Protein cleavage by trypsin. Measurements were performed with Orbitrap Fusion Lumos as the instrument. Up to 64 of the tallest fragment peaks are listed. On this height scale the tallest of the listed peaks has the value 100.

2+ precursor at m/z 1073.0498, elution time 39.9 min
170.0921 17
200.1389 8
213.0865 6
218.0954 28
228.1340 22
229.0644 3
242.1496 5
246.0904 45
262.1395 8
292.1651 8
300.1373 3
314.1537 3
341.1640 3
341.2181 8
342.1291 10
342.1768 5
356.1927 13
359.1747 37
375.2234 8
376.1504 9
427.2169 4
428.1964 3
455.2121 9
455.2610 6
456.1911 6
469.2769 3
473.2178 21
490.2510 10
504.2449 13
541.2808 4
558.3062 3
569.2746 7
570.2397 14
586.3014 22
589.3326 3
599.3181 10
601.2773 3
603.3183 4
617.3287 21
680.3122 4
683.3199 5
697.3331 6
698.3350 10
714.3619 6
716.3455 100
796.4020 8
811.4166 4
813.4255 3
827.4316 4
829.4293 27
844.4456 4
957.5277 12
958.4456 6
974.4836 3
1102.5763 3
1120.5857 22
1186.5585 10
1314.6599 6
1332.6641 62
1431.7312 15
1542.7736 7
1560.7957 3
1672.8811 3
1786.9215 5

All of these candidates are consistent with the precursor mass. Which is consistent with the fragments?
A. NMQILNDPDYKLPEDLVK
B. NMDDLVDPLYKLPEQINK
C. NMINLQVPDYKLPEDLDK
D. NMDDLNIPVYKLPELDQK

C, NMINLQVPDYKLPEDLDK. b and y ions with a match: 4 for A, 1 for B, 17 for C and 1 for D.

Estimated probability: 0.99
Peaks accounted for:
* 716.35 = y6
* 1332.66 = y11
* 246.09 = b2
* 359.17 = b3
* 218.10 = a2
* 829.43 = y7
* 228.13 = int(IN)
* 1120.59 = y9
* 586.30 = b5
* 617.33 = int(PDYKL)
* 473.22 = b4
* 1431.73 = y12
* 570.24 = int(PEDLD)
* 356.19 = int(NLQ)
* 504.24 = int(PDYK)
* 957.53 = y8
* 490.25 = y4
* 698.34 = y6-18
* 342.13 = int(PED)
* 455.21 = int(LPED)
* 376.15 = int(PDY)
* 262.14 = y2
* 341.22 = int(INL)
* 796.40 = b7-17
* 292.17 = int(YK)
* 200.14 = int(IN-28)
* 375.22 = y3
* 1542.77 = y13-17
* 569.27 = b5-17
* 213.09 = int(PD)
* 455.26 = int(NLQV)
* 1314.66 = y11-18
* 714.36 = b6
* 697.33 = b6-17
* 456.19 = b4-17
* 242.15 = int(LQ)
* 1786.92 = y15
* 811.42 = y7-18
* 469.28 = int(INLQ)
* 341.16 = b3-18
* 601.28 = y5-18
* 813.43 = b7
* 229.06 = b2-17
* 1672.88 = y14
* 1102.58 = y9-18
* 558.31 = a5